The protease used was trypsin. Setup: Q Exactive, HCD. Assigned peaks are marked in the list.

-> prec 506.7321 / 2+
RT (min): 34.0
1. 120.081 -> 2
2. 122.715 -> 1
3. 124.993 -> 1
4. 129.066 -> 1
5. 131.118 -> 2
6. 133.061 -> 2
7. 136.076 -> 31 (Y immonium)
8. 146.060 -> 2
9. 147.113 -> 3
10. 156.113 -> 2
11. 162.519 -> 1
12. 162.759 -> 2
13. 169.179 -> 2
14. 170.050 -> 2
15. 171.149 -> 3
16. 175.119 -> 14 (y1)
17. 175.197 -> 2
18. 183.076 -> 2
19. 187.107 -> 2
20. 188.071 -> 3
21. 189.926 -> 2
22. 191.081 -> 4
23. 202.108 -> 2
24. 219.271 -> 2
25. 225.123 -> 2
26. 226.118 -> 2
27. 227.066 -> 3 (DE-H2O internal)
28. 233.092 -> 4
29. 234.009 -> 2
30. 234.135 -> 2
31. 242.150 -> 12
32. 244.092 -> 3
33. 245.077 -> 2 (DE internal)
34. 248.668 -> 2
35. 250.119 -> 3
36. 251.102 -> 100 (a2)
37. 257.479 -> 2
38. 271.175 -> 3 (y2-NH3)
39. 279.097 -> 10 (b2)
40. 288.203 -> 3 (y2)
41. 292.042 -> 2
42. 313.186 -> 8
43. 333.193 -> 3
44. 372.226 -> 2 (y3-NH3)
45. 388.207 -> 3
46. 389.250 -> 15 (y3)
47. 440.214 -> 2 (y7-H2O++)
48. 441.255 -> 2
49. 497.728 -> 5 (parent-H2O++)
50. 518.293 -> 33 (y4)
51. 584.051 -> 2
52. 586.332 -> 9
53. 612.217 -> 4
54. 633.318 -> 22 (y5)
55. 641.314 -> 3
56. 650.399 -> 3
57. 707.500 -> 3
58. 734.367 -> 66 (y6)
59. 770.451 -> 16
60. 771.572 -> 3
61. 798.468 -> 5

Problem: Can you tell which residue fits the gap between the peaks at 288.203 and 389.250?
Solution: The gap amounts to 101.047; the matching residue is threonine (T) at residue mass 101.048.

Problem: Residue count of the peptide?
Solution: Length: 8 residues.

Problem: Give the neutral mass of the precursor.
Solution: Applying (m/z − 1.00728) × 2 yields 1011.450 Da.

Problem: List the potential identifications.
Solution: DYTDETLR - confident, 99%

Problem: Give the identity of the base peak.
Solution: The signal at m/z 251.102 corresponds to a2, namely the first 2 residues (DY), charge 1+, minus CO.

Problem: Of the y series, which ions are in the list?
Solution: y1, y2, y3, y4, y5 and y6.